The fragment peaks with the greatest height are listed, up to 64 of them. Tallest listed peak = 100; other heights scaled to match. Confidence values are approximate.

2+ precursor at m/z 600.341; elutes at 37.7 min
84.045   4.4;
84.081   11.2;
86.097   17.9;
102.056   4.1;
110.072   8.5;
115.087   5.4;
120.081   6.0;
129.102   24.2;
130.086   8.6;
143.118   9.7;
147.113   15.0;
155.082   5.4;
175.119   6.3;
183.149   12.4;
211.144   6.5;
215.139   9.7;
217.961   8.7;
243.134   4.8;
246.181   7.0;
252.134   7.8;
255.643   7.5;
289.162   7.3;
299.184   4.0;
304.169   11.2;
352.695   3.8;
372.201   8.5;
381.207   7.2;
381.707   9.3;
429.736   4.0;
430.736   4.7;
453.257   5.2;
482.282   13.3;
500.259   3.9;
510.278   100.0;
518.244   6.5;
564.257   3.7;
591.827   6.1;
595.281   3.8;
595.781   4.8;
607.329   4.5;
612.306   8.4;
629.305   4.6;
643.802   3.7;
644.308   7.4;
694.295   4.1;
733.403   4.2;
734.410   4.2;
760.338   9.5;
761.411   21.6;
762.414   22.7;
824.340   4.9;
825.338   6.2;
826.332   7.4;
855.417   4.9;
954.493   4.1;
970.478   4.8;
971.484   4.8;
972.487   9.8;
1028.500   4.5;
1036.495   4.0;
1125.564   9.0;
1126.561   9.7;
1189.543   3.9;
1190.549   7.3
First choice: QLNLRDDVVK (good, 90%)
Mods: none
Formula: C51H90N16O17
Monoisotopic mass: 1198.6670 Da
Matched intensity: 18%
Backbone bonds with an ion: 3 of 9
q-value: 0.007
From protein: MAP3K12-binding inhibitory protein 1 (Mbip, Q99LQ1)
Protein positions: 43-52
Protein's organism: Mus musculus
Observed mass: 1198.667 Da
Order not fixed by the main ion series: Q1-D7
Ion assignments: y1 (147.113); y2 (246.181); b7 (855.417); b8 (954.493); y1-H2O (129.102); y1-NH3 (130.086); prec-NH3²⁺ (591.827); immonium Q-NH3 (84.045); immonium K-NH3 (84.081); immonium L/I (86.097)

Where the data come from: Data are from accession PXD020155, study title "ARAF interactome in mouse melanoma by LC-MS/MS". Sample from Mus musculus. Sample details: strain: NRAS-mutated mouse melanoma cells; material: cultured melanoma cells; medium: HAM F-12 with 10% fetal bovine serum; extract: anti-ARAF immunoprecipitation, on-bead tryptic digest. The digestion used trypsin. Tandem mass spectra were obtained on Q Exactive HF-X by means of HCD fragmentation.